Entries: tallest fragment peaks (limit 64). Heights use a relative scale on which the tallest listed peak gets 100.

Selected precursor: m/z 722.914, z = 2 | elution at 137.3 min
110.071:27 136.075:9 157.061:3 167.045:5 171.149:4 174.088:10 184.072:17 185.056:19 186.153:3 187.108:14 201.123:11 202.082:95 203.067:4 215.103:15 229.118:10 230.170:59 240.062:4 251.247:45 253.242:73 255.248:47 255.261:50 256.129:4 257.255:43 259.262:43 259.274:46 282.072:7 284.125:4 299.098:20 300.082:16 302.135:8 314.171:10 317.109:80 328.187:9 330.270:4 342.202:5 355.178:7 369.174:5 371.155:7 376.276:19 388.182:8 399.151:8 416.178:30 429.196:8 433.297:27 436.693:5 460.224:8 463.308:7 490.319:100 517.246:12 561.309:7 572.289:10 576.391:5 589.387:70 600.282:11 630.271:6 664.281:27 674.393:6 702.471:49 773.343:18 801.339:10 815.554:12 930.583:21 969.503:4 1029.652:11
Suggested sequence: NSDVVDILVGGK(+229.16) [high, 99%]
Modifications: a TMT 6/10/11-plex tag on K12
Chemical formula: C60[13C]4H110N15[15N]O21
Bond coverage: 10 of 11
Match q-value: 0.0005
Measured neutral mass: 1443.813 Da
Labelled peaks: {"376.276": "y1", "433.297": "y2", "490.319": "y3", "589.387": "y4", "702.471": "y5", "815.554": "y6", "930.583": "y7", "1029.652": "y8", "202.082": "b2", "317.109": "b3", "416.178": "b4", "630.271": "b6", "184.072": "b2-H2O", "185.056": "b2-NH3", "299.098": "b3-H2O", "300.082": "b3-NH3", "399.151": "b4-NH3", "174.088": "a2", "388.182": "a4", "187.108": "DV-CO internal", "201.123": "DI-CO internal", "203.067": "SD internal", "215.103": "DV internal", "229.118": "DI internal", "284.125": "SDV-H2O internal", "302.135": "SDV internal", "314.171": "DVV internal", "328.187": "VDI internal", "342.202": "DIL internal", "429.196": "DVVD internal", "230.170": "tag ion"}

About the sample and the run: The sample material stems from Mytilus galloprovincialis. Proteolysis was carried out with trypsin. Recorded on LTQ Orbitrap Elite.